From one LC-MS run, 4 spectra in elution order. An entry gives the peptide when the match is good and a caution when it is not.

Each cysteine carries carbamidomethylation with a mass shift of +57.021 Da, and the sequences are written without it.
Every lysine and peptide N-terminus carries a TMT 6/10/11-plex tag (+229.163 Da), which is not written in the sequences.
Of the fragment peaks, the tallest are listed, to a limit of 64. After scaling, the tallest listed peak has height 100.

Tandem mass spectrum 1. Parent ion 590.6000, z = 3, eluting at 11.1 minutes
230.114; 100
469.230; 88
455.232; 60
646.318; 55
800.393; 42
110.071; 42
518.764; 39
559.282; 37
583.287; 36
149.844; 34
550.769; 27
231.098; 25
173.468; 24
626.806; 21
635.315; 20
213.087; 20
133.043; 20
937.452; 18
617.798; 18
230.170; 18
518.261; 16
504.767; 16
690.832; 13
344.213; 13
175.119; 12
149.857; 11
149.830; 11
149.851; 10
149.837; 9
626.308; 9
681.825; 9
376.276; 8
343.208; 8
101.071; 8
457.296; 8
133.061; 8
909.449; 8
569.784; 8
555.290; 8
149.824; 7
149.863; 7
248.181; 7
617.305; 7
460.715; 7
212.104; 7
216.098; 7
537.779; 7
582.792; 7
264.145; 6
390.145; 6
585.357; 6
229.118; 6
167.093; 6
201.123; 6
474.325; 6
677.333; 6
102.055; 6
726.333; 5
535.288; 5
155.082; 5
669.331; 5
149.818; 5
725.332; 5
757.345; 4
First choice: CQQPGHVQ(deam)SQCPN
ID confidence: medium
Not ruled out: CQQPGHVQSQ(deam)CPN - very low
The site of the modification is ambiguous.
Peak assignments, assuming the first: 230.114 [y2], 469.230 [b6++], 646.318 [b3], 800.393 [b5], 110.071 [imm. H], 518.764 [b7++], 583.287 [b8++], 626.806 [b9++], 213.087 [y2-NH3], 133.043 [imm. C(cam)], 937.452 [b6], 617.798 [b9-H2O++], 230.170 [whole tag], 518.261 [b2], 690.832 [b10++], 681.825 [b10-H2O++], 101.071 [imm. Q], 133.061 [y1], 460.715 [b6-NH3++], 212.104 [y2-H2O], 216.098 [int SQ], 390.145 [y3], 229.118 [int VQ(deam)], 201.123 [int VQ(deam)-CO], 155.082 [int PG]

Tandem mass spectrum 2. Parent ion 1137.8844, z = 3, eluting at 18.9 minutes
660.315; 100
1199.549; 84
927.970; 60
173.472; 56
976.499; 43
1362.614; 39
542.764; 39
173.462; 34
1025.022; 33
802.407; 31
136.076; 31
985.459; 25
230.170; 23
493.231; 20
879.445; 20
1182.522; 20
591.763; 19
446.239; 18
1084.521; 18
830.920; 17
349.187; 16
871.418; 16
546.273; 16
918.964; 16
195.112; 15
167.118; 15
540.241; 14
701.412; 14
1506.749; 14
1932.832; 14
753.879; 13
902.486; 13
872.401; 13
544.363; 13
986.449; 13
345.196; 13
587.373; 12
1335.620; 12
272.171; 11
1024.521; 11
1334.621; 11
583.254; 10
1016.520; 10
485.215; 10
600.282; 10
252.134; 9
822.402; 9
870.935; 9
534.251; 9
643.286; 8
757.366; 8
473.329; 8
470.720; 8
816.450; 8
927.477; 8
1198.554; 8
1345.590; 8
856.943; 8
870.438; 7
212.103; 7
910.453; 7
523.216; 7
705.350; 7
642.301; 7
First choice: DSNNPNNVDYPPPPGPPPSHAN(deam)SNNNKP selected as M+1
ID confidence: fairly high
Peak assignments: 660.315 [b4], 1199.549 [b9], 927.970 [y16++], 976.499 [y17++], 1362.614 [b10], 1025.022 [y18++], 802.407 [y13++], 136.076 [imm. Y], 985.459 [b7], 230.170 [whole tag], 879.445 [y15++], 1182.522 [b9-NH3], 446.239 [int PPPPG], 1084.521 [b8], 830.920 [y14++], 349.187 [int PPPG], 871.418 [b6], 546.273 [b3], 918.964 [y16-H2O++], 195.112 [int PP], 167.118 [int PP-CO], 540.241 [int PNNVD], 701.412 [y4], 1506.749 [y12], 753.879 [y12++], 902.486 [y6], 345.196 [b1], 587.373 [y3], 1335.620 [a10 isotope], 1334.621 [a10], 1016.520 [y18-NH3++], 252.134 [int PPG], 822.402 [y14-NH3++], 870.935 [y15-NH3++], 643.286 [b4-NH3], 757.366 [b5], 473.329 [y2], 1345.590 [b10-NH3], 870.438 [y15-H2O++], 212.103 [int NP], 705.350 [y11++], 642.301 [b4-H2O]

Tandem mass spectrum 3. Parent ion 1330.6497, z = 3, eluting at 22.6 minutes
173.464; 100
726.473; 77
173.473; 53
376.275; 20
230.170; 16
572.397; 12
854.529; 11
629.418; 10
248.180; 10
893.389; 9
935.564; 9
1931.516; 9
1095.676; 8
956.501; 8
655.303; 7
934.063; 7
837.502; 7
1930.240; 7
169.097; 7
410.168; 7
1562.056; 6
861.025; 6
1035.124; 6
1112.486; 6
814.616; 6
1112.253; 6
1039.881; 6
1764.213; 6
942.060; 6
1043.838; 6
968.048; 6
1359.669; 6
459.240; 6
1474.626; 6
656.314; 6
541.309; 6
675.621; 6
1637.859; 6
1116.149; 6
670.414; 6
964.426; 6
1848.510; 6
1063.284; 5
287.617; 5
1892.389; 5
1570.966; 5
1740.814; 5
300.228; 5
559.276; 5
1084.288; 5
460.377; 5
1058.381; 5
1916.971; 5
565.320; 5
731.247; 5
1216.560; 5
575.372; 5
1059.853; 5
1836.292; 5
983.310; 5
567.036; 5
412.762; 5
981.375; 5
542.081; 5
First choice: NDAM(ox)TDASGTLTSTATTGTSSSASGSTAN(deam)GAIQPGPVK selected as M+2
ID confidence: low
Not ruled out: NDAM(ox)TDASGTLTSTATTGTSSSASGSTANGAIQPGPVK selected as M+3 - very low
A deamidated peptide is hard to tell from a heavier isotope of the unmodified one.
Peak assignments, assuming the first: 726.473 [y5], 376.275 [y1], 230.170 [whole tag], 572.397 [y3], 854.529 [y6], 629.418 [y4], 893.389 [b6], 1095.676 [y9], 837.502 [y6-NH3], 459.240 [b2], 964.426 [b7]

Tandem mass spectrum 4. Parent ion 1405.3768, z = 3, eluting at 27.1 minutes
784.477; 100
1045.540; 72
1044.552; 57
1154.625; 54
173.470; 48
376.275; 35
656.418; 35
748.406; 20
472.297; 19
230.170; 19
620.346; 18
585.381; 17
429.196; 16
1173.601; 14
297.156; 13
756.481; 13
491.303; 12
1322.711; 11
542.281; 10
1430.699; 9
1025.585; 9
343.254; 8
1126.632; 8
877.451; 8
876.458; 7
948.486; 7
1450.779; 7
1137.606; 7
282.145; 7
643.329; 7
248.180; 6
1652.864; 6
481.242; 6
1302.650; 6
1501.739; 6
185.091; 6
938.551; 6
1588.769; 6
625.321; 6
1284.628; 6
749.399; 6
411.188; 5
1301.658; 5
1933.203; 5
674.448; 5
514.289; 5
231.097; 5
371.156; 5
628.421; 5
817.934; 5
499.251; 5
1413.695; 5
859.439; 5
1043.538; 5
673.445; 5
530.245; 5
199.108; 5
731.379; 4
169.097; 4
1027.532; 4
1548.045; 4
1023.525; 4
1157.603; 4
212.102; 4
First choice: LELAQPGSEPAQTTPTTEITTTQSAEQQPAQ(deam)QEDK selected as M+1
ID confidence: fairly high
Peak assignments: 784.477 [b5], 1045.540 [y7], 1154.625 [b9], 376.275 [y1], 656.418 [b4], 748.406 [y4], 472.297 [b2], 230.170 [whole tag], 620.346 [y3], 585.381 [b3], 429.196 [int PTTE], 1173.601 [y8], 297.156 [int AQP], 756.481 [a5], 491.303 [y2], 1322.711 [b11], 542.281 [int PTTEI], 1430.699 [y10], 1025.585 [b8], 343.254 [b1], 1126.632 [a9], 877.451 [y5], 948.486 [y6], 1450.779 [b12], 1137.606 [b9-NH3], 643.329 [int PTTEIT], 1652.864 [b14], 1501.739 [y11], 938.551 [b7], 1588.769 [y12], 1284.628 [y9-NH3], 1301.658 [y9], 231.097 [int TE], 371.156 [int PGSE], 628.421 [a4], 499.251 [int PAQTT], 859.439 [y5-H2O], 199.108 [int TP], 731.379 [y4-NH3], 169.097 [int PA], 1027.532 [y7-H2O]

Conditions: The sample comes from Thermochaetoides thermophila. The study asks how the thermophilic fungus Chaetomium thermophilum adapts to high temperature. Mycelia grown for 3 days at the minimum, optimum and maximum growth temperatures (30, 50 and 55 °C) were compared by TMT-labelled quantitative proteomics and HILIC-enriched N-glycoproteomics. Sample conditions: strain: CGMCC 3.17990; material: mycelium; medium: CCM medium; time: 3 days growth; temperature: 30, 50 and 55 °C mixed in one TMT set; fraction: 1. The digestion used trypsin. Fragmentation by HCD; spectra measured on Q Exactive Plus.